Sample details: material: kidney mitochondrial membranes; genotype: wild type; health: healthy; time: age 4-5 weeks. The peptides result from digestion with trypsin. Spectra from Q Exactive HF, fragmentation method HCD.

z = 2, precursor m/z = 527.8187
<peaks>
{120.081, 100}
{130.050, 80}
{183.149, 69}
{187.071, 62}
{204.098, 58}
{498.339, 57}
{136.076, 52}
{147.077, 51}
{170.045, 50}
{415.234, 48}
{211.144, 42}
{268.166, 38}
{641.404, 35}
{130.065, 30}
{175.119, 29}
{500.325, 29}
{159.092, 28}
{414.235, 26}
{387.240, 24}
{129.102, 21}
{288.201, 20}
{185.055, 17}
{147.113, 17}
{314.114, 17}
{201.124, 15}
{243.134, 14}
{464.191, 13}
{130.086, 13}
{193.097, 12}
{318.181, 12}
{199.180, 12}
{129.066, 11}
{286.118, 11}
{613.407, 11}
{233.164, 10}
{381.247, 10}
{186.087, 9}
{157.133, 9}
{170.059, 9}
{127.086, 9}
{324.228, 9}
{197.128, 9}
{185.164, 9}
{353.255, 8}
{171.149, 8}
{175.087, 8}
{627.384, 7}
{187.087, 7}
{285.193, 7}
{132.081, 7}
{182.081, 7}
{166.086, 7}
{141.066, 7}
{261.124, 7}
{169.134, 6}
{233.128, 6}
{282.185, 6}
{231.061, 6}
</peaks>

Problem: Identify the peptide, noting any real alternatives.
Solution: IPIGFIPLGQ
Estimated probability: 0.99

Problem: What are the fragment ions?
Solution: y1 = 147.08, y2 = 204.10, y4 = 414.24, b2 = 211.14, b3 = 324.23, b4 = 381.25, b6 = 641.40, y1-H2O = 129.07, y1-NH3 = 130.05, y2-H2O = 186.09, y2-NH3 = 187.07, a2 = 183.15, a4 = 353.26, a6 = 613.41, int(PIG) = 268.17, int(IGF) = 318.18, int(PIGF) = 415.23, imm. F = 120.08

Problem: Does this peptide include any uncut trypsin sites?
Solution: No site was missed.

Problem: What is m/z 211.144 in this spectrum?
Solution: The signal at m/z 211.144 corresponds to b2, namely the first 2 residues (IP), charge 1+.

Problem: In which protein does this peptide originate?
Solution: Acylglycerol kinase, mitochondrial (Agk, Q9ESW4), residues 147 to 156.

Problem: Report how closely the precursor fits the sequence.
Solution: m/z (calc) = 527.8184; error = +0.5 ppm.